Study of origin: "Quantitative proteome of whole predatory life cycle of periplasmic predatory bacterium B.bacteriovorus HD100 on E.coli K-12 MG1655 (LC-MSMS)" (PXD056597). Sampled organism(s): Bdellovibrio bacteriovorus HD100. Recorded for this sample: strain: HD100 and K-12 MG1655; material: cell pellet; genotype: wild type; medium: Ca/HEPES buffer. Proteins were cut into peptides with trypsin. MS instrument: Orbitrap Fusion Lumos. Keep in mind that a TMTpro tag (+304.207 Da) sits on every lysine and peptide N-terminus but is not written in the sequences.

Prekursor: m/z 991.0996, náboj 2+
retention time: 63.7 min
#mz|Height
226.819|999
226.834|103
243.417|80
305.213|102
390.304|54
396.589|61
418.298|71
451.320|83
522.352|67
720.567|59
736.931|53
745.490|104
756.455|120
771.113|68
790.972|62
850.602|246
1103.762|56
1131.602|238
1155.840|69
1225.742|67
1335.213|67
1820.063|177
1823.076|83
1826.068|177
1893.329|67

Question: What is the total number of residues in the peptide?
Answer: Its length is 9 residues.

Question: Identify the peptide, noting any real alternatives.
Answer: IKPYDSFAK, probability 0.99

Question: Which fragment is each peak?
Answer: 451.320 (y1); 522.352 (y2); 756.455 (y4); 1131.602 (y7); 418.298 (b1); 850.602 (b2); 1225.742 (b5); 390.304 (a1); 305.213 (cleaved tag)

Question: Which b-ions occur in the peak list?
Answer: b1, b2 and b5.

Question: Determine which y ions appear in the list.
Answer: y1, y2, y4 and y7.

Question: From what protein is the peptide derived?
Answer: Probable cytochrome C-type biogenesis protein (Bd1606, Q6MMM1), residues 36 to 44.